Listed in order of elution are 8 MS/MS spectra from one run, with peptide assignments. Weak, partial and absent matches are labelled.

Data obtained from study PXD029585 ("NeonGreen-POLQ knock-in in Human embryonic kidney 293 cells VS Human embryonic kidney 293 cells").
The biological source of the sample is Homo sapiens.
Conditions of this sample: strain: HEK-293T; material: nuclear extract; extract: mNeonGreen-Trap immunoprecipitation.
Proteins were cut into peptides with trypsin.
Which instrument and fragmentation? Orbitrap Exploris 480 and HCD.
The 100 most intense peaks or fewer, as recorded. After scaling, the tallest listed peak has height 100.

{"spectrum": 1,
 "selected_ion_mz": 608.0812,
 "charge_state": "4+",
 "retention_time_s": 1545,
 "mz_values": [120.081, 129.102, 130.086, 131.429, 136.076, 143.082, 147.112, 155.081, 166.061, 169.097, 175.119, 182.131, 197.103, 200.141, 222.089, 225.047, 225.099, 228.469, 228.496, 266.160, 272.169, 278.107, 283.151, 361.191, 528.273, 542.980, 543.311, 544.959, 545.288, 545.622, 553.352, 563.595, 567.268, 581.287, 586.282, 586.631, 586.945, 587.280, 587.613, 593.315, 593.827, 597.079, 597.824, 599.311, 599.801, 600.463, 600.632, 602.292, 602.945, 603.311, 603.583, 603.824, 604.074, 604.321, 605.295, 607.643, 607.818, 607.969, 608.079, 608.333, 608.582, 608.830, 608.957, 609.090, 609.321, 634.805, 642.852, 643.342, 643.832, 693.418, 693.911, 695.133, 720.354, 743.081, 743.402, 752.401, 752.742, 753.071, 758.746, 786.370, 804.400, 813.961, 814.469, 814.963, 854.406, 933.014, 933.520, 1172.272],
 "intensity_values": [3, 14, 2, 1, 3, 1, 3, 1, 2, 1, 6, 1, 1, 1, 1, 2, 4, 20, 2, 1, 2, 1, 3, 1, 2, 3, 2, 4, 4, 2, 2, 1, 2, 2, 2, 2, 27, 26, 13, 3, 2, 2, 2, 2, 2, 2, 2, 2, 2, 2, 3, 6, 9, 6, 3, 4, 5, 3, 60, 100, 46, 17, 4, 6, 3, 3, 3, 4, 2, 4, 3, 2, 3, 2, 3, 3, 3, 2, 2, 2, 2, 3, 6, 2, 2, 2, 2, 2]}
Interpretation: RHRDTHPGSPGSPGPALRPLPAR
Posterior probability: 0.90
PTMs: none
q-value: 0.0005
Peak assignments:
- 175.12: y1+
- 553.35: y5+
- 693.42: y14++
- 813.96: y17++
- 542.98: y17+++
- 933.01: y19++
- 283.15: b4++
- 599.80: b11++
- 720.35: b14++
- 804.40: b16++
- 752.40: b22+++
- 786.37: b6-NH3+
- 634.81: b12-NH3++
- 603.58: precursor-H2O++++
- 603.82: precursor-NH3++++
- 543.31: y17+++ isotope
- 604.07: precursor-NH3++++ isotope
- 604.32: precursor-NH3++++ 2nd isotope
- 752.74: b22+++ isotope
- 753.07: b22+++ 2nd isotope
- 933.52: y19++ isotope

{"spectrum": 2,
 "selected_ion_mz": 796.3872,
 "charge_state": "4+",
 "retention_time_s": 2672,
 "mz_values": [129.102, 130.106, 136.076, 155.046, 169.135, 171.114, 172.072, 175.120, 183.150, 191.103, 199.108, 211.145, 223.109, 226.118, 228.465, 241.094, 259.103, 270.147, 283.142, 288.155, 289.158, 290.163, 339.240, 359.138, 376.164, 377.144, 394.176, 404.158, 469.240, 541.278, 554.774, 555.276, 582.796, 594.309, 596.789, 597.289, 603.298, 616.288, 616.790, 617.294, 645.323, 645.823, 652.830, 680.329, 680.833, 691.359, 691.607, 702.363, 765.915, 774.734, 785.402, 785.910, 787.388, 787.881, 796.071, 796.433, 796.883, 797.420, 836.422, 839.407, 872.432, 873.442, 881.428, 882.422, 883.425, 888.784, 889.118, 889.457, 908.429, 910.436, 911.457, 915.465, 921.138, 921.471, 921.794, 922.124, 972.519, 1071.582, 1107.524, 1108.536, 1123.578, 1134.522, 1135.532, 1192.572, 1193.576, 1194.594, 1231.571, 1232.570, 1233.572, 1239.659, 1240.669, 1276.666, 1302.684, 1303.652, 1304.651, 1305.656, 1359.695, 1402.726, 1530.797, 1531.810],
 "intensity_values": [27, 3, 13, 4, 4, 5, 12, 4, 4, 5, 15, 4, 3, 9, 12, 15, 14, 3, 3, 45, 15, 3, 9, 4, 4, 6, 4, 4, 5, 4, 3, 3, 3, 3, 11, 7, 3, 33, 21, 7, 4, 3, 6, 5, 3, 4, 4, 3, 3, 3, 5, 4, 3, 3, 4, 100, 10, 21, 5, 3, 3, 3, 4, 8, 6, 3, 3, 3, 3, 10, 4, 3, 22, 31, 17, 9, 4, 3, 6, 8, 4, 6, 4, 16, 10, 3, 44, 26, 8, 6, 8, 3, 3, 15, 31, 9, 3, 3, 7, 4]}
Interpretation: GNSYPGAAEGRAEAPGQPLKPPEGQEGFSQR
Posterior probability: 0.90
PTMs: none
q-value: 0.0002
Peak assignments:
- 175.12: y1+
- 594.31: y5+
- 908.43: y8+
- 1134.52: y10+
- 1231.57: y11+
- 616.29: y11++
- 1359.70: y12+
- 680.33: y12++
- 785.40: y14++
- 888.78: y26+++
- 921.14: y27+++
- 172.07: b2+
- 259.10: b3+
- 155.05: b2-NH3+
- 241.09: b3-H2O+
- 404.16: b4-H2O+
- 226.12: internal PGA
- 283.14: internal PGQ
- 339.24: internal PLK
- 136.08: Imm-Y
- 616.79: y11++ isotope
- 617.29: y11++ 2nd isotope
- 680.83: y12++ isotope
- 785.91: y14++ isotope
- 889.12: y26+++ isotope
- 889.46: y26+++ 2nd isotope
- 921.47: y27+++ isotope
- 1135.53: y10+ isotope
- 1232.57: y11+ isotope
- 1233.57: y11+ 2nd isotope

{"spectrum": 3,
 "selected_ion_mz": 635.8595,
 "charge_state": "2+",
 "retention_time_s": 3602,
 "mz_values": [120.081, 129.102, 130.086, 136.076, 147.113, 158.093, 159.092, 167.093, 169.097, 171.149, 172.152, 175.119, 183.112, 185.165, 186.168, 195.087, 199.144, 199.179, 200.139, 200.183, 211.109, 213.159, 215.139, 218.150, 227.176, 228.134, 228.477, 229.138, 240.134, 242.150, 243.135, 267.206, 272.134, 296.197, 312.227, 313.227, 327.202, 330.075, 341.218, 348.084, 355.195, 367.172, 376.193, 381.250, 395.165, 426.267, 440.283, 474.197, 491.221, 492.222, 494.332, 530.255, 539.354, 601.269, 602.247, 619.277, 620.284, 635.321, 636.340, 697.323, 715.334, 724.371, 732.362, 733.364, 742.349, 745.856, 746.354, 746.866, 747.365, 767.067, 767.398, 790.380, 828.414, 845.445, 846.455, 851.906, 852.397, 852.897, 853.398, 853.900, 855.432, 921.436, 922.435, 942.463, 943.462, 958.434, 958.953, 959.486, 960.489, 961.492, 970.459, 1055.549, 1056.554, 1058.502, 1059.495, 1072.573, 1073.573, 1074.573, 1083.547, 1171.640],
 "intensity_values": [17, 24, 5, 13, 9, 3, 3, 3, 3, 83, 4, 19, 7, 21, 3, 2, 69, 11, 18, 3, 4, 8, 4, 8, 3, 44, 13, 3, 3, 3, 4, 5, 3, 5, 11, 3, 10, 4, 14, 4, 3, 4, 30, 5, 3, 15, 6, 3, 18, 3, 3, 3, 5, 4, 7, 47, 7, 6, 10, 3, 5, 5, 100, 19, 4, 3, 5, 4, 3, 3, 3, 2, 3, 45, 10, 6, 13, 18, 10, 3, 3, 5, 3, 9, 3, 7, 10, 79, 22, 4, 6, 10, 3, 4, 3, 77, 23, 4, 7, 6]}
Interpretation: VVLNILQDSNR
Posterior probability: 0.99
PTMs: none
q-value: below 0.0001
Peak assignments:
- 175.12: y1+
- 376.19: y3+
- 491.22: y4+
- 619.28: y5+
- 732.36: y6+
- 845.45: y7+
- 959.49: y8+
- 1072.57: y9+
- 1171.64: y10+
- 199.14: b2+
- 312.23: b3+
- 426.27: b4+
- 539.35: b5+
- 158.09: y1-NH3+
- 272.13: y2-NH3+
- 474.20: y4-NH3+
- 601.27: y5-H2O+
- 602.25: y5-NH3+
- 715.33: y6-NH3+
- 828.41: y7-NH3+
- 942.46: y8-NH3+
- 1055.55: y9-NH3+
- 171.15: a2+
- 185.17: internal VL-CO
- 199.18: internal IL-CO
- 200.14: internal LN-CO
- 213.16: internal VL
- 227.18: internal IL
- 228.13: internal LN
- 242.15: internal LQ
- 327.20: internal VLN
- 341.22: internal LNI
- 440.28: internal VLNI
- 172.15: a2+ isotope
- 186.17: internal VL-CO isotope
- 200.18: internal IL-CO isotope
- 229.14: internal LN isotope
- 313.23: b3+ isotope
- 492.22: y4+ isotope
- 620.28: y5+ isotope
- 733.36: y6+ isotope
- 846.46: y7+ isotope
- 943.46: y8-NH3+ isotope
- 960.49: y8+ isotope
- 961.49: y8+ 2nd isotope
- 1056.55: y9-NH3+ isotope
- 1073.57: y9+ isotope
- 1074.57: y9+ 2nd isotope

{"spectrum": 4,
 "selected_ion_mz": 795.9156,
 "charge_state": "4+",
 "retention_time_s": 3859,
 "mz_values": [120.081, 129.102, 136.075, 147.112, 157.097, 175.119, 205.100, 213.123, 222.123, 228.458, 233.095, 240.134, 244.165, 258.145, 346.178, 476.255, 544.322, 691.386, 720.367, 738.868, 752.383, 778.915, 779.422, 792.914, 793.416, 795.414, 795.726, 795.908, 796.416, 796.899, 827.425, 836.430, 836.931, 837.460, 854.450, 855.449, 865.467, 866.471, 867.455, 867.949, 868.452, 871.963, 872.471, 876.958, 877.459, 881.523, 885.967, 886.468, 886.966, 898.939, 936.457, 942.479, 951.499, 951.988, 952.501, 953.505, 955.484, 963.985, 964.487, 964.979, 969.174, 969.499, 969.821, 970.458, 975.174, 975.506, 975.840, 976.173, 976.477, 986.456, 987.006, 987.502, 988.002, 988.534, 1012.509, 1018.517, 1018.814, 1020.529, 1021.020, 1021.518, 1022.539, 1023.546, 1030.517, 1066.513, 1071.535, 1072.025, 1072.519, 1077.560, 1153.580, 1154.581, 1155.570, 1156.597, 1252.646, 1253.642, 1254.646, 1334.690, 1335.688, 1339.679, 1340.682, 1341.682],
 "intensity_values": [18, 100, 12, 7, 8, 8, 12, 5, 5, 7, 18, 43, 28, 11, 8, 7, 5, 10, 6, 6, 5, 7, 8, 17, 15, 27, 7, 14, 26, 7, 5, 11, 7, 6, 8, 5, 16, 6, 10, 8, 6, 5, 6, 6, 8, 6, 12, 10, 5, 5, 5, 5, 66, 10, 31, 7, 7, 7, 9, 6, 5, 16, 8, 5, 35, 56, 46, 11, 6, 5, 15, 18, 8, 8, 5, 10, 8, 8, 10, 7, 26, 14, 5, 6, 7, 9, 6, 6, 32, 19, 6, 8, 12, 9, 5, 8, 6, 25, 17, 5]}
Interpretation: KEPAWRPSGIPEKDLHSVMAPYFLQQR
Posterior probability: 0.99
PTMs: none
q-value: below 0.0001
Peak assignments:
- 175.12: y1+
- 544.32: y4+
- 691.39: y5+
- 854.45: y6+
- 951.50: y7+
- 476.26: y7++
- 1022.54: y8+
- 1153.58: y9+
- 1252.65: y10+
- 1339.68: y11+
- 738.87: y12++
- 975.17: y25+++
- 258.15: b2+
- 865.47: b7+
- 720.37: b19+++
- 1077.56: y18-H2O++
- 240.13: b2-H2O+
- 1071.54: b19-NH3++
- 1155.57: b21-NH3++
- 120.08: Imm-F
- 136.08: Imm-Y
- 855.45: y6+ isotope
- 866.47: b7+ isotope
- 952.50: y7+ isotope
- 953.51: y7+ 2nd isotope
- 975.51: y25+++ isotope
- 975.84: y25+++ 2nd isotope
- 976.17: y25+++ 3rd isotope
- 1023.55: y8+ isotope
- 1154.58: y9+ isotope
- 1253.64: y10+ isotope
- 1254.65: y10+ 2nd isotope
- 1340.68: y11+ isotope
- 1341.68: y11+ 2nd isotope

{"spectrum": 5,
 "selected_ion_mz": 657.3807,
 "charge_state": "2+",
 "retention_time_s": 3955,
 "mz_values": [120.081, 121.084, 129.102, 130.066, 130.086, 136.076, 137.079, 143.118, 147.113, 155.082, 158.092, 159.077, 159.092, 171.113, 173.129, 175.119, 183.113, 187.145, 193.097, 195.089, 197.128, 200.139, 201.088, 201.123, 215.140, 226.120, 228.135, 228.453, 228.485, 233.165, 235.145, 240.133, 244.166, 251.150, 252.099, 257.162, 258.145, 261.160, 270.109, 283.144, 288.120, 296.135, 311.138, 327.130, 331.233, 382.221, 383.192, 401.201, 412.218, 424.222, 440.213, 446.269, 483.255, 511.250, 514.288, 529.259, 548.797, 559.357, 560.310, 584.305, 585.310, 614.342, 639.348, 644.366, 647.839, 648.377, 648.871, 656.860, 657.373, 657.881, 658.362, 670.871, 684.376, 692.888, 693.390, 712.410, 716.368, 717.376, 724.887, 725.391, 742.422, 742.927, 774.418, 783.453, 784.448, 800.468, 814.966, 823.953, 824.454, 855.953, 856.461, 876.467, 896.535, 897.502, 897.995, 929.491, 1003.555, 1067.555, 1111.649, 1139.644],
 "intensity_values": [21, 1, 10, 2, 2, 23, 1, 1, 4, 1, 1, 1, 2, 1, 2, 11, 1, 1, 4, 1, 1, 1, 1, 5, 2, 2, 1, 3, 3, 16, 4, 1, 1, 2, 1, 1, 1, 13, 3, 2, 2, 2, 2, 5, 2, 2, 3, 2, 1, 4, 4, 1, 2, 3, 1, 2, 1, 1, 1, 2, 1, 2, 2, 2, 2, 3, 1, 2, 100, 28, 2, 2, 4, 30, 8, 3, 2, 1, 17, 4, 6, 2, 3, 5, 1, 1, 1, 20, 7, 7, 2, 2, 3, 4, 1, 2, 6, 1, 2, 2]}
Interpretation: [Acetyl]-ASSLLAGERLVR
Posterior probability: 0.90
PTMs: acetylation on the N-terminus
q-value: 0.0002
Peak assignments:
- 175.12: y1+
- 800.47: y7+
- 201.09: b2+
- 288.12: b3+
- 401.20: b4+
- 514.29: b5+
- 1139.64: b11+
- 158.09: y1-NH3+
- 257.16: y2-NH3+
- 712.41: y6-NH3+
- 783.45: y7-NH3+
- 896.54: y8-NH3+
- 270.11: b3-H2O+
- 383.19: b4-H2O+
- 1111.65: a11+
- 648.38: precursor-H2O++
- 648.87: precursor-NH3++

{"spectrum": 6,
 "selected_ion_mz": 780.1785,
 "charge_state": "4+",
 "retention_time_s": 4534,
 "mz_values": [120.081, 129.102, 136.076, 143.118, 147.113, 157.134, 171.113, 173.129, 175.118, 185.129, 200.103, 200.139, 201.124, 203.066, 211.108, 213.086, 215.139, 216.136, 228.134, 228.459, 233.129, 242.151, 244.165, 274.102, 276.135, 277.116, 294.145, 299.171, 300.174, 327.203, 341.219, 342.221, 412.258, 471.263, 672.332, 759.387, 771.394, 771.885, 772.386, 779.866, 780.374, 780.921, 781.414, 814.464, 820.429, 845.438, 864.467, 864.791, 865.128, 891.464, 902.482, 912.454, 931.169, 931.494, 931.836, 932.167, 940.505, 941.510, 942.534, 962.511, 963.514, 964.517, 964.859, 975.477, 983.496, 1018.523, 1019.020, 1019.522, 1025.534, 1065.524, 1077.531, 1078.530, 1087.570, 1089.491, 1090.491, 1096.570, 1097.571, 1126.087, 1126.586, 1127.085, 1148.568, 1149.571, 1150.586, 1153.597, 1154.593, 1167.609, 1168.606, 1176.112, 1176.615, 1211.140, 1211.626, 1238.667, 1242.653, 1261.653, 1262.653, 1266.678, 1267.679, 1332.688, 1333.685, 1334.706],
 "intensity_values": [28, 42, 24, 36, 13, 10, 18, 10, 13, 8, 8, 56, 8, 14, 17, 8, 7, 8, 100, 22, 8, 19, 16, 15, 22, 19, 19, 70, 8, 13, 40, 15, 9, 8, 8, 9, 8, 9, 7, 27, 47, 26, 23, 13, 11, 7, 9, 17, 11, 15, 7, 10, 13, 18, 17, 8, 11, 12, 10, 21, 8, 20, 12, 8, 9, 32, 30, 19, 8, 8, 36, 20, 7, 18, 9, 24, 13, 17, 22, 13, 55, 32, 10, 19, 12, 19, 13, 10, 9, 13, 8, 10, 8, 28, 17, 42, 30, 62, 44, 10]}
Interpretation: NLVSLGLAVSKPDMISHLENGKGPWVTVR
Posterior probability: 0.90
PTMs: none
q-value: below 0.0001
Peak assignments:
- 175.12: y1+
- 814.46: y7+
- 942.53: y8+
- 1242.65: y11+
- 1018.52: y18++
- 1126.09: y20++
- 1211.14: y22++
- 864.47: y24+++
- 931.17: y26+++
- 228.13: b2+
- 327.20: b3+
- 1096.57: y10-NH3+
- 211.11: b2-NH3+
- 200.14: a2+
- 242.15: internal GLA
- 341.22: internal GLAV
- 412.26: internal VSKP
- 342.22: internal GLAV isotope
- 1019.02: y18++ isotope
- 1019.52: y18++ 2nd isotope
- 1097.57: y10-NH3+ isotope
- 1126.59: y20++ isotope
- 1127.09: y20++ 2nd isotope

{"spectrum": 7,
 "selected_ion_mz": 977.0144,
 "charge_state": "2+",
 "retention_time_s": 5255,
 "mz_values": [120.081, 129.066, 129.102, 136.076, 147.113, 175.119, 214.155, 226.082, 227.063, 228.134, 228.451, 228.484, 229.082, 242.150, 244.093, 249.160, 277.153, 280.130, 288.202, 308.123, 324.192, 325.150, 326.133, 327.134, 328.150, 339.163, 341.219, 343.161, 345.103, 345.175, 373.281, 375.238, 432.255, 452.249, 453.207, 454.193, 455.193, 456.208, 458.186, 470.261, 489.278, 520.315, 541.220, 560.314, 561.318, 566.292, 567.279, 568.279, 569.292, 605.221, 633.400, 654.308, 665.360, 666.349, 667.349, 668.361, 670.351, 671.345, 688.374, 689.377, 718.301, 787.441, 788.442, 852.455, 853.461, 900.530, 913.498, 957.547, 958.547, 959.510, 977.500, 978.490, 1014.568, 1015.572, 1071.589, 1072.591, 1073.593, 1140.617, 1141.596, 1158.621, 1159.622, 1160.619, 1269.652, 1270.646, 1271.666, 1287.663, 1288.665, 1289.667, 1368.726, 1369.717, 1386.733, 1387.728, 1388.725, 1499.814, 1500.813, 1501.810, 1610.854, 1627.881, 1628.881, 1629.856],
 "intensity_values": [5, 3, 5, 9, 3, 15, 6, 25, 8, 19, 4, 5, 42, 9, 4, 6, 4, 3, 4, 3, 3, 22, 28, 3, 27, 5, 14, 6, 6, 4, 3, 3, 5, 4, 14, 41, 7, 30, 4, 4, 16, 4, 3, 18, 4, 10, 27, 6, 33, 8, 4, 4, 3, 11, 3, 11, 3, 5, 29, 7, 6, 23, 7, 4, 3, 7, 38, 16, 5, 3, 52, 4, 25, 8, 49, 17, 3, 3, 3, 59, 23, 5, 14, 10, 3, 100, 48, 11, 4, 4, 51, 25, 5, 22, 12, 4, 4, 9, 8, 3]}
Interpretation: [Gln->pyro-Glu]-QLDNIVGERGRLDSELR
Posterior probability: 0.80
Other contenders: [Gln->pyro-Glu]-QLNDIVGERGRLDSELR 0.05
Peak assignments for the first candidate:
- 175.12: y1+
- 288.20: y2+
- 1287.66: y11+
- 1386.73: y12+
- 1499.81: y13+
- 454.19: b4+
- 567.28: b5+
- 666.35: b6+
- 1269.65: y11-H2O+
- 1368.73: y12-H2O+
- 1369.72: y12-NH3+
- 343.16: internal LDN
- 455.19: b4+ isotope
- 568.28: b5+ isotope
- 667.35: b6+ isotope
- 1270.65: y11-H2O+ isotope
- 1288.67: y11+ isotope
- 1289.67: y11+ 2nd isotope
- 1387.73: y12+ isotope
- 1388.73: y12+ 2nd isotope
- 1500.81: y13+ isotope
- 1501.81: y13+ 2nd isotope

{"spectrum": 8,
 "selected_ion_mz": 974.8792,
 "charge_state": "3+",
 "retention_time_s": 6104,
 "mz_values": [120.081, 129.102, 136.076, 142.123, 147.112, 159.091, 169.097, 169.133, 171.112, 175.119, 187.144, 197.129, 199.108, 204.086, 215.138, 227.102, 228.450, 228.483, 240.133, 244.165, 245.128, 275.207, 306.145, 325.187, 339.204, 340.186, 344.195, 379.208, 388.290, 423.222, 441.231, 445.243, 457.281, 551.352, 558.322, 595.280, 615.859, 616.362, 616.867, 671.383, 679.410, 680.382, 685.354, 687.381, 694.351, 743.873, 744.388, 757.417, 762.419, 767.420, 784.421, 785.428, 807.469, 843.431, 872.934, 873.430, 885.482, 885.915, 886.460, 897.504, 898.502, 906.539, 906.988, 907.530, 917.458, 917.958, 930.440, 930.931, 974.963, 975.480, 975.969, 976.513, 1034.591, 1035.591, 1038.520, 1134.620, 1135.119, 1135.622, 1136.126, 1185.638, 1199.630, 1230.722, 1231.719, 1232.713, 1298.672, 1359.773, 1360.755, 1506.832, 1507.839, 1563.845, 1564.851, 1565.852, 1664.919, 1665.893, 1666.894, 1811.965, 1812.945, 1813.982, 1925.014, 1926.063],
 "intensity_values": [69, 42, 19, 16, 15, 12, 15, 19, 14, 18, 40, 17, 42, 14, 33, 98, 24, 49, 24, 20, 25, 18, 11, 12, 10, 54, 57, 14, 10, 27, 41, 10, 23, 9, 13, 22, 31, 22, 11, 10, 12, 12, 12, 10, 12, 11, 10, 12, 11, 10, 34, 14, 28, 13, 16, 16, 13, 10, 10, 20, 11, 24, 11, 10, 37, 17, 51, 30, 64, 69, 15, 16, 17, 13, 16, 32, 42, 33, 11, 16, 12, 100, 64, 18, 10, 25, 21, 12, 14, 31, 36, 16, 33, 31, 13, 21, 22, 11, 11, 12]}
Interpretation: LTPELTPFVLFTGFEPVQVQQYIKK
Posterior probability: 0.90
PTMs: none
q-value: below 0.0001
Peak assignments:
- 147.11: y1+
- 275.21: y2+
- 388.29: y3+
- 551.35: y4+
- 679.41: y5+
- 807.47: y6+
- 906.54: y7+
- 1034.59: y8+
- 1230.72: y10+
- 615.86: y10++
- 680.38: y11++
- 1506.83: y12+
- 1811.97: y15+
- 1134.62: y19++
- 215.14: b2+
- 441.23: b4+
- 1563.85: b14+
- 129.10: y1-H2O+
- 671.38: y11-H2O++
- 197.13: b2-H2O+
- 423.22: b4-H2O+
- 187.14: a2+
- 306.15: internal FTG
- 325.19: internal PVQ
- 340.19: internal PEL
- 344.20: internal PFV
- 445.24: internal TPFV
- 457.28: internal PFVL
- 685.35: internal PELTPF
- 120.08: Imm-F
- 136.08: Imm-Y
- 616.36: y10++ isotope
- 616.87: y10++ 2nd isotope
- 1035.59: y8+ isotope
- 1135.12: y19++ isotope
- 1135.62: y19++ 2nd isotope
- 1136.13: y19++ 3rd isotope
- 1231.72: y10+ isotope
- 1232.71: y10+ 2nd isotope
- 1507.84: y12+ isotope
- 1564.85: b14+ isotope
- 1565.85: b14+ 2nd isotope